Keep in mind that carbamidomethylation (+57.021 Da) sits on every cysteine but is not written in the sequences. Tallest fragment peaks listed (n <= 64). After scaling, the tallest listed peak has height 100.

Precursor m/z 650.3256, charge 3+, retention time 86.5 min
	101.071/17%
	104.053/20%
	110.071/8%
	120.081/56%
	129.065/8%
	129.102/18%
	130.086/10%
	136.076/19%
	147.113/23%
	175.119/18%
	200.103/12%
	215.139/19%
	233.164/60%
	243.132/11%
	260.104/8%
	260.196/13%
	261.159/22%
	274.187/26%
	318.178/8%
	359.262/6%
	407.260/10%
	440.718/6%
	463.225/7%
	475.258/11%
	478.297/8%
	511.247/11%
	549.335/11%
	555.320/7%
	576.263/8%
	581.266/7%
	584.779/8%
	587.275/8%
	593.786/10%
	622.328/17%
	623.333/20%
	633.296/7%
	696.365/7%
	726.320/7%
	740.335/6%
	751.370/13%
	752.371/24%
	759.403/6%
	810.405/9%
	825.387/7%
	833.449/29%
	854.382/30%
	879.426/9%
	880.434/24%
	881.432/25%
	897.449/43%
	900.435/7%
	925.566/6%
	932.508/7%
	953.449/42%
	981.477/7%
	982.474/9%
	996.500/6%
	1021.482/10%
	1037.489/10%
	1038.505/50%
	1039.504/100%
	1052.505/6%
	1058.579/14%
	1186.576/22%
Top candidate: GAMLTHENVVSNM[Oxidation]AAFLK
Est. probability: 99%
Formula: C84H137N23O26S2; Monoisotopic mass: 1947.9547 Da; Error: +0.2 ppm; Matched intensity: 43%; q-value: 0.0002; Protein's organism: Mus musculus; Neutral mass: 1947.955 Da; Order not fixed by the main ion series: G1-A2, L4-E7
Peak assignments: 147.113 y(1); 260.196 y(2); 407.260 y(3); 478.297 y(4); 549.335 y(5); 696.365 y(6); 810.405 y(7); 897.449 y(8); 996.500 y(9); 129.065 b(2); 260.104 b(3); 740.335 b(7); 854.382 b(8); 953.449 b(9); 1052.505 b(10); 129.102 y(1)-H2O; 130.086 y(1)-NH3; 833.449 y(8)-CH4SO; 879.426 y(8)-H2O; 880.434 y(8)-NH3; 440.718 y(8)-NH3++; 932.508 y(9)-CH4SO; 101.071 a(2); 104.053 immonium M; 110.071 immonium H; 120.081 immonium F; 881.432 y(8)-NH3 isotope
Probably mixed in: IFGTQEFSNVR (2+, m/z 649.33): 175.119 y(1); 261.159 b(2); 274.187 y(2); 318.178 b(3); 475.258 y(4); 622.328 y(5); 751.370 y(6); 1037.489 y(9)

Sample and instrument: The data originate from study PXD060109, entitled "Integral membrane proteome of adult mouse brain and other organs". Source species: Mus musculus. The digesting enzyme was trypsin.